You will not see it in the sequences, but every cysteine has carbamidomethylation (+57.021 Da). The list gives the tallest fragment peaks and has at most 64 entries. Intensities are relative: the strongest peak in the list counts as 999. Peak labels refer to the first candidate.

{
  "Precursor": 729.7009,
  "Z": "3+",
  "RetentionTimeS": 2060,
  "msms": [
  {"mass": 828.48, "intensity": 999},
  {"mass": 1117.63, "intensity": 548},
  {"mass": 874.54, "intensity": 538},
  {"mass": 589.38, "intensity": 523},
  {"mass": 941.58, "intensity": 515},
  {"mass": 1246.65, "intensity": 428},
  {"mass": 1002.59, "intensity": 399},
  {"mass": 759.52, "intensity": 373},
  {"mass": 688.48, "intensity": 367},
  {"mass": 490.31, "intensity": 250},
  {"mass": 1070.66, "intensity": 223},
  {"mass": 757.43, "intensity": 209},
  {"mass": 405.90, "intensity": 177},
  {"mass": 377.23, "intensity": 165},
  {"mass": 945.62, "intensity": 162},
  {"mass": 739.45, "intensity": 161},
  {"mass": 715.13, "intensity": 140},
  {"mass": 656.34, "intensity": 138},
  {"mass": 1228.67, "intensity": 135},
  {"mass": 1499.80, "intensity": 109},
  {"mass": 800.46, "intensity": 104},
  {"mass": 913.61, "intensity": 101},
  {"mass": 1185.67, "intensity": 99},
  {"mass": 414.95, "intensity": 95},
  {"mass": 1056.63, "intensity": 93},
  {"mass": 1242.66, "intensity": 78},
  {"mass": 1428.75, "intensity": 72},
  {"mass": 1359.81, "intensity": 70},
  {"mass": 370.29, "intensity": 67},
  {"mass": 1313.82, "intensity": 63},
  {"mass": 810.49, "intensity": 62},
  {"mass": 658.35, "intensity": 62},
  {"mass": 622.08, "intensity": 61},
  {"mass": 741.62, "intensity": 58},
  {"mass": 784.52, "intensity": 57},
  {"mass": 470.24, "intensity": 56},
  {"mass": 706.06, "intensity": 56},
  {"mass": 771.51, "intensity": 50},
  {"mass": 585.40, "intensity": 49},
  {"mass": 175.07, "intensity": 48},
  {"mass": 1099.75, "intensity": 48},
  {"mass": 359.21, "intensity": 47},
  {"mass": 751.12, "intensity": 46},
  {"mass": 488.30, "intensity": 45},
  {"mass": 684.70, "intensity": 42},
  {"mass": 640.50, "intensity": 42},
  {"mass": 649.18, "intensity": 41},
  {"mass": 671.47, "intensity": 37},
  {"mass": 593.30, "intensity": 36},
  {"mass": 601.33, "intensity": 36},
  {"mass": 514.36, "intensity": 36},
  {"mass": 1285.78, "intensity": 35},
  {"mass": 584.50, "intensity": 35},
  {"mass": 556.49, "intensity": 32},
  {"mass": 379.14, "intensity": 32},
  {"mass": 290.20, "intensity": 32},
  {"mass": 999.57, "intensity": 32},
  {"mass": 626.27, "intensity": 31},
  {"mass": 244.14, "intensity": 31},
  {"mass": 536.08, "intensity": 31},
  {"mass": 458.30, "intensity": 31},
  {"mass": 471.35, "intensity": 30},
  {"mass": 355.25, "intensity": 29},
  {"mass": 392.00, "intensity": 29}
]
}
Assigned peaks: [(175.07, "y1"), (290.20, "y2"), (359.21, "y3-H2O"), (377.23, "y3"), (405.90, "b8-H2O²⁺"), (414.95, "b8²⁺"), (490.31, "y4"), (514.36, "b4"), (536.08, "b10²⁺"), (584.50, "b11-H2O²⁺"), (585.40, "b5"), (589.38, "y5"), (593.30, "b11²⁺"), (622.08, "b12²⁺"), (656.34, "b6"), (688.48, "y6"), (706.06, "b14-H2O²⁺"), (715.13, "b14²⁺"), (739.45, "b7-H2O"), (757.43, "b7"), (759.52, "y7"), (810.49, "b8-H2O"), (828.48, "b8"), (874.54, "y8"), (913.61, "a9"), (941.58, "b9"), (945.62, "y9"), (1002.59, "y10"), (1070.66, "b10"), (1117.63, "y11"), (1185.67, "b11"), (1228.67, "y12-H2O"), (1242.66, "b12"), (1246.65, "y12"), (1313.82, "b13"), (1359.81, "y13"), (1428.75, "b14"), (1499.80, "b15")]
Matches:
1) IREDAATAIEDGADAVVLSDR - 99%
Calculated monoisotopic mass: 2186.0815 Da; Matched intensity: 86%; Neutral mass: 2186.081 Da; Stretches of unproven order: I1-D4

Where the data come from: The sample: run type: fraction series; organism: Candidatus Nanohaloarchaeum antarcticus with Halorubrum lacusprofundi (enrichment co-culture); material: cells (whole cell protein extract); extract: SDS-PAGE gel slice, in-gel trypsin digest; fraction: gel slice 175-315 kDa. The proteins had been digested by trypsin. The instrument in this experiment was Orbitrap Fusion Lumos. Fragment tolerance: 0.5 m/z.